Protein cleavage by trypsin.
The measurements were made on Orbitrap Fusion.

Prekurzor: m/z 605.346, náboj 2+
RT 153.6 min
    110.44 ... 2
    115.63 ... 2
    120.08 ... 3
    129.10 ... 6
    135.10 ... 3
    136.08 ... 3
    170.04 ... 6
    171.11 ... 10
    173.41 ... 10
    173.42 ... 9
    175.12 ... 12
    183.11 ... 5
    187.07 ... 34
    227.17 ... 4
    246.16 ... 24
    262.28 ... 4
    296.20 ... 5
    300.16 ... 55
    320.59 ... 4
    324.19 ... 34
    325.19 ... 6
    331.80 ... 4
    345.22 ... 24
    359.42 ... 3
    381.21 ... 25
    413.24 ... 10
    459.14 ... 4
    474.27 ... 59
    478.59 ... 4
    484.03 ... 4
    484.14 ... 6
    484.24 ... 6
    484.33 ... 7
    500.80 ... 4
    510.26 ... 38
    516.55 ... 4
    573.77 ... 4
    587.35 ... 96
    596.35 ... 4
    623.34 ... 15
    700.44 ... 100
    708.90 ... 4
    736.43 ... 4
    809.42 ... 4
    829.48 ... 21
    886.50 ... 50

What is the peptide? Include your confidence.
[Gln->pyro-Glu]-QVLGELLEVAR 99%

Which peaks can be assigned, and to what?
y1 +R = 175.12 | y2 +A = 246.16 | y3 +V = 345.22 | y4 +E = 474.27 | y5 +L = 587.35 | y6 +L = 700.44 | y7 +E = 829.48 | y8 +G = 886.50 | b3 +[Gln->pyro-Glu]-QVL = 324.19 | b4 +G = 381.21 | b5 +E = 510.26 | b6 +L = 623.34 | b7 +L = 736.43 | a2 = 183.11 | a3 = 296.20 | internal LG = 171.11 | internal GE = 187.07 | internal LL = 227.17 | internal LGE = 300.16 | internal LGEL = 413.24

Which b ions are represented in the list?
b3, b4, b5, b6 and b7.